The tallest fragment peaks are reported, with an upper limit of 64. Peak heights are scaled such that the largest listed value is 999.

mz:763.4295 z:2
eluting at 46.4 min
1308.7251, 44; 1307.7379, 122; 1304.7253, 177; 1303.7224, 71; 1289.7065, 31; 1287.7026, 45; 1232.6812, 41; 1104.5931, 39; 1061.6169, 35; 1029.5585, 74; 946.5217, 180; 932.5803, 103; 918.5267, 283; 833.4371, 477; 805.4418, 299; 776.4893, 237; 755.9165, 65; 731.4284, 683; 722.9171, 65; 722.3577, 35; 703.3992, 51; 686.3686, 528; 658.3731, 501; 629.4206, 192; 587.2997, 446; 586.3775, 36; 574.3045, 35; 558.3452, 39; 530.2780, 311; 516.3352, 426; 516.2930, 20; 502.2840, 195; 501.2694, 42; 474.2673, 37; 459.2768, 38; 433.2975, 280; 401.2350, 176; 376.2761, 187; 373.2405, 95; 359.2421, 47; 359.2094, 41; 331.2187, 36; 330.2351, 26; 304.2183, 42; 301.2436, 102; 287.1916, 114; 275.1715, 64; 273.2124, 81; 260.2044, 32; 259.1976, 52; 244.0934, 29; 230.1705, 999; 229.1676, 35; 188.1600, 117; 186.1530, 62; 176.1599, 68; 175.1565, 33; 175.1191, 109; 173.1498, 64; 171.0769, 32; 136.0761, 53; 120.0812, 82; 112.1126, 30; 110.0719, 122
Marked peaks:
  376.2761 y1 +K(+229.16)
  433.2975 y2 +G
  287.1916 b1 +(+229.16)-G
  401.2350 b2 +N
  530.2780 b3 +E
  587.2997 b4 +G
  686.3686 b5 +V
  833.4371 b6 +F
  946.5217 b7 +I
  516.3352 y3-CH4SO
  629.4206 y4-CH4SO
  776.4893 y5-CH4SO
  932.5803 y7-CH4SO
  1061.6169 y8-CH4SO
  1029.5585 b8-CH4SO
  259.1976 a1
  373.2405 a2
  502.2840 a3
  658.3731 a5
  805.4418 a6
  918.5267 a7
  731.4284 prec-CH4SO²⁺
  120.0812 imm F
  230.1705 intact tag
Peptide candidates:
1) (+229.16)-GNEGVFIM(+15.99)GK(+229.16) (firm)
Formula: C62[13C]8H114N14[15N]2O19S; Calculated monoisotopic mass: 1524.8376 Da; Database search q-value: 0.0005; Observed mass: 1524.844 Da; Stretches of unproven order: none

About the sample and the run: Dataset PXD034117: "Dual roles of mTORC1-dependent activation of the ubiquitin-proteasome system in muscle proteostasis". Origin (species): Mus musculus. Conditions of this sample: material: skeletal muscle. Enzymatic digestion was performed using trypsin. Spectra were acquired on Q Exactive HF.